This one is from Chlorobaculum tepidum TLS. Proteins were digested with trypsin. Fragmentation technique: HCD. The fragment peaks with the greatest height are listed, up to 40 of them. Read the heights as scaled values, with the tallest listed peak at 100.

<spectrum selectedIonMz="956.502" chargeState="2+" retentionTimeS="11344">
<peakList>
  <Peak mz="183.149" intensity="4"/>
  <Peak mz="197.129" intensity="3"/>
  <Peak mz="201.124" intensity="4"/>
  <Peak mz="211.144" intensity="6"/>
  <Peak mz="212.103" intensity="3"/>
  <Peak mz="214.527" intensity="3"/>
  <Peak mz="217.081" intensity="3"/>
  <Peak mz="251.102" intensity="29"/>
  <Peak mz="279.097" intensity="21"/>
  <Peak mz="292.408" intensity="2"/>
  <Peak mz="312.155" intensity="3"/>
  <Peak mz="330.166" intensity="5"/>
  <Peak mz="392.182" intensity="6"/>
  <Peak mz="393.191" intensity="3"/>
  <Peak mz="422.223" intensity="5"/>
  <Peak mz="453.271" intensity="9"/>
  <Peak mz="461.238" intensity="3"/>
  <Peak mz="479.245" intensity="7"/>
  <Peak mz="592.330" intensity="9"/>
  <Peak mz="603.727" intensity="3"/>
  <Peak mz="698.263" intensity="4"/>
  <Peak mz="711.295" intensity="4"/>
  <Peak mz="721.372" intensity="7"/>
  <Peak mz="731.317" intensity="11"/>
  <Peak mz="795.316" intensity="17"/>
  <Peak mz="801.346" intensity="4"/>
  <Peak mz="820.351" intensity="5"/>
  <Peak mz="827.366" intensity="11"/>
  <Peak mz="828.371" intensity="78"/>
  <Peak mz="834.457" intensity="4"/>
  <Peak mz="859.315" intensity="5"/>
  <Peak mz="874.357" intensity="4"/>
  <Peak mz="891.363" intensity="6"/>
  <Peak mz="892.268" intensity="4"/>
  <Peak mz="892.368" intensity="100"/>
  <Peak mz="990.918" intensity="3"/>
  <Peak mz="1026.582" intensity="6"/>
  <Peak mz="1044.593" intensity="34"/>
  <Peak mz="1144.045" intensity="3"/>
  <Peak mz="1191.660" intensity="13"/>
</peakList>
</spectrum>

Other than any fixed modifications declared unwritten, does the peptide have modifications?
No, none to report.

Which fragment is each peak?
251.102: a2+
279.097: b2+
312.155: internal LTD-H2O
330.166: internal LTD
392.182: b3+
422.223: y4+
453.271: internal PIIE
461.238: y5-H2O+
479.245: y5+
592.330: y6+
721.372: y7+
834.457: y8+
1026.582: y10-H2O+
1044.593: y10+
1191.660: y11+

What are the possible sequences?
1. DYLTDLFPIIELGTSSK, 99%

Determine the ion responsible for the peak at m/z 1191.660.
The signal at m/z 1191.660 is annotated y11+: the last 11 residues (FPIIELGTSSK), charge 1+.

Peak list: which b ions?
b2 and b3.